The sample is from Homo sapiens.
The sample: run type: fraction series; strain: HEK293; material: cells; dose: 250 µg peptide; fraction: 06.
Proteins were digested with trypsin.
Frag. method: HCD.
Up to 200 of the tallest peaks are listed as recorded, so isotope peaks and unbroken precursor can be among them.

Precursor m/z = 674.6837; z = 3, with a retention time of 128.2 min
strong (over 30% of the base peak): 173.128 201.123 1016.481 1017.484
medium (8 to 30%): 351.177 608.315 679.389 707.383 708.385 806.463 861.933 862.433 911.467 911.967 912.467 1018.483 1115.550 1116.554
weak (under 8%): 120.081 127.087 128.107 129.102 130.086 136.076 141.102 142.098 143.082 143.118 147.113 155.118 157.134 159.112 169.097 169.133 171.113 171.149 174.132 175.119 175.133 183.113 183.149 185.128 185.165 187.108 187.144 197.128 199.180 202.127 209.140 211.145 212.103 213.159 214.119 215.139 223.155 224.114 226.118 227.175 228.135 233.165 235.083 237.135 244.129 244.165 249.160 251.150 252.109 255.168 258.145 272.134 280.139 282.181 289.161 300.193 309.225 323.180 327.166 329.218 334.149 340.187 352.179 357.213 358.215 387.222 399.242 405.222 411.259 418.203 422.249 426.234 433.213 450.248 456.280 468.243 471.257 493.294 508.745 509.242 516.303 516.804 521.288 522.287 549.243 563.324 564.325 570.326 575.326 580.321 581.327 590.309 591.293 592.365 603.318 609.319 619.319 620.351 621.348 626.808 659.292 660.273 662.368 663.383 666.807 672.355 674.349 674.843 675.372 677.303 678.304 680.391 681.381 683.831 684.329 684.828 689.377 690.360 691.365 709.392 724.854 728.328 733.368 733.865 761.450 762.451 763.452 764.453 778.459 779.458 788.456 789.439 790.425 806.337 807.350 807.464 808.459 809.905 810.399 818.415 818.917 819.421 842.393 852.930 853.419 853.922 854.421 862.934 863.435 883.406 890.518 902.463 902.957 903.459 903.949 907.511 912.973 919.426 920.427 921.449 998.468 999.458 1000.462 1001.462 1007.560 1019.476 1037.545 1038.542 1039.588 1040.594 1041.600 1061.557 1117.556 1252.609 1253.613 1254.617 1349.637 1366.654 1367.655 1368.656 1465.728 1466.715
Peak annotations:
m/z 143.118: GL-CO internal
m/z 159.112: VS-CO internal
m/z 169.097: VS-H2O internal
m/z 169.133: VP-CO internal
m/z 171.113: GL internal
m/z 173.128: a2
m/z 174.132: a2 iso1
m/z 175.119: y1
m/z 175.133: a2 iso2
m/z 183.113: b2-H2O
m/z 183.149: PL-CO internal
m/z 185.165: LV-CO internal
m/z 187.108: VS internal
m/z 197.128: VP internal
m/z 201.123: b2
m/z 202.127: b2 iso1
m/z 209.140: HV-CO internal
m/z 211.145: PL internal
m/z 213.159: LV internal
m/z 214.119: VN internal
m/z 224.114: NH-CO internal
m/z 226.118: VSG-H2O internal
m/z 237.135: HV internal
m/z 244.129: VSG internal
m/z 252.109: NH internal
m/z 258.145: SGL internal
m/z 272.134: y2-NH3
m/z 282.181: b3-H2O
m/z 289.161: y2
m/z 300.193: b3
m/z 340.187: PLE internal
m/z 351.177: VNH internal
m/z 352.179: VNH internal iso1
m/z 357.213: VSGL internal
m/z 358.215: VSGL internal iso1
m/z 387.222: b4
m/z 418.203: y3
m/z 426.234: b5-H2O
m/z 450.248: VNHV internal
m/z 468.243: PLEQ internal
m/z 508.745: y8^2
m/z 509.242: y8^2 iso1
m/z 549.243: y4
m/z 626.808: y10^2
m/z 660.273: y5-NH3
m/z 677.303: y5
m/z 678.304: y5 iso1
m/z 683.831: y11^2
m/z 684.329: y11^2 iso1
m/z 684.828: y11^2 iso2
m/z 724.854: y12-NH3^2
m/z 728.328: PLEQMQ(+0.98) internal
m/z 733.368: y12^2
m/z 733.865: y12^2 iso1
m/z 809.905: y14-NH3^2
m/z 818.415: y14^2
m/z 818.917: y14^2 iso1
m/z 819.421: y14^2 iso2
m/z 852.930: y15-H2O^2
m/z 853.419: y15-NH3^2
m/z 853.922: y15-NH3^2 iso1
m/z 854.421: y15-NH3^2 iso2
m/z 861.933: y15^2
m/z 862.433: y15^2 iso1
m/z 862.934: y15^2 iso2
m/z 863.435: y15^2 iso3
m/z 902.463: y16-H2O^2
m/z 902.957: y16-NH3^2
m/z 903.459: y16-NH3^2 iso1
m/z 911.467: y16^2
m/z 911.967: y16^2 iso1
m/z 912.467: y16^2 iso2
m/z 912.973: y16^2 iso3
m/z 919.426: y7
m/z 920.427: y7 iso1
m/z 998.468: y8-H2O
m/z 999.458: y8-NH3
m/z 1000.462: y8-NH3 iso1
m/z 1001.462: y8-NH3 iso2
m/z 1016.481: y8
m/z 1017.484: y8 iso1
m/z 1018.483: y8 iso2
m/z 1115.550: y9
m/z 1116.554: y9 iso1
m/z 1117.556: y9 iso2
m/z 1252.609: y10
m/z 1253.613: y10 iso1
m/z 1254.617: y10 iso2
m/z 1349.637: y11-NH3
m/z 1366.654: y11
m/z 1367.655: y11 iso1
m/z 1368.656: y11 iso2
m/z 1465.728: y12
Candidate: TVVSGLVNHVPLEQMQ(+0.98)NR [98%]
Calculated monoisotopic mass: 2021.0364 Da; Cleavages seen: 14 of 17; Source protein: Aminoacyl tRNA synthase complex-interacting multifunctional protein 1 (AIMP1, Q12904); Species: Homo sapiens